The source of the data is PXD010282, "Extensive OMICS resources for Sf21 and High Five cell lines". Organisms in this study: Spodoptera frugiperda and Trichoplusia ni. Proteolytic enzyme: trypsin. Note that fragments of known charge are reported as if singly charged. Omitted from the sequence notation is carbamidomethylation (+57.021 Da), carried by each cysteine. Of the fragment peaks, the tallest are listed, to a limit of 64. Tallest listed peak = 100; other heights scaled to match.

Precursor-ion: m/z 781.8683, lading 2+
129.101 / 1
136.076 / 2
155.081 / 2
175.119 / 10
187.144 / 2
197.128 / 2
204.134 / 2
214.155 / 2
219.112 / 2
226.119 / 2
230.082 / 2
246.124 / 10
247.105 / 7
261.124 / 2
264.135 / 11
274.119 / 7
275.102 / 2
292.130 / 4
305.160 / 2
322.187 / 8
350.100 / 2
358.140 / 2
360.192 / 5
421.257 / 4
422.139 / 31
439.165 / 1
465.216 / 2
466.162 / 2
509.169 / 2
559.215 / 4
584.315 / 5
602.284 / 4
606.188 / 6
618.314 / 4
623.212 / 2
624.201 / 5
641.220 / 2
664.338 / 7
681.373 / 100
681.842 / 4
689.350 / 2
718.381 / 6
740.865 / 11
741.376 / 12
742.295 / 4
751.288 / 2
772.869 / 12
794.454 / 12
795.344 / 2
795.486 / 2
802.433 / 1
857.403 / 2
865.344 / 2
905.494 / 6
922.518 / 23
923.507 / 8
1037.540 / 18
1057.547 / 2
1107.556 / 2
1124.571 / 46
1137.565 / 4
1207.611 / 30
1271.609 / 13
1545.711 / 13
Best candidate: QYM[Oxidation]SDQIPYVFR [secure]
Modifications: oxidation on M3
Calculated mass: 1561.7235 Da
Precursor mass error: -0.9 ppm
Intensity explained: 74%
Cleavages seen: 10 of 11
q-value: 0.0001
Protein's organism: Trichoplusia ni
Fragment annotation:
| m/z | ion |
|---|---|
| 175.119 | y(1) |
| 322.187 | y(2) |
| 421.257 | y(3) |
| 584.315 | y(4) |
| 681.373 | y(5) |
| 794.454 | y(6) |
| 922.518 | y(7) |
| 1037.540 | y(8) |
| 1124.571 | y(9) |
| 1271.609 | y(10) |
| 292.130 | b(2) |
| 439.165 | b(3) |
| 641.220 | b(5) |
| 305.160 | y(2)-NH3 |
| 664.338 | y(5)-NH3 |
| 905.494 | y(7)-NH3 |
| 1107.556 | y(9)-NH3 |
| 1207.611 | y(10)-CH4SO |
| 274.119 | b(2)-H2O |
| 275.102 | b(2)-NH3 |
| 422.139 | b(3)-NH3 |
| 509.169 | b(4)-NH3 |
| 623.212 | b(5)-H2O |
| 624.201 | b(5)-NH3 |
| 865.344 | b(7)-NH3 |
| 264.135 | a(2) |
| 772.869 | p-H2O^2 |
| 261.124 | PY internal |
| 350.100 | M[Oxidation]SD internal |
| 360.192 | PYV internal |
| 136.076 | immonium Y |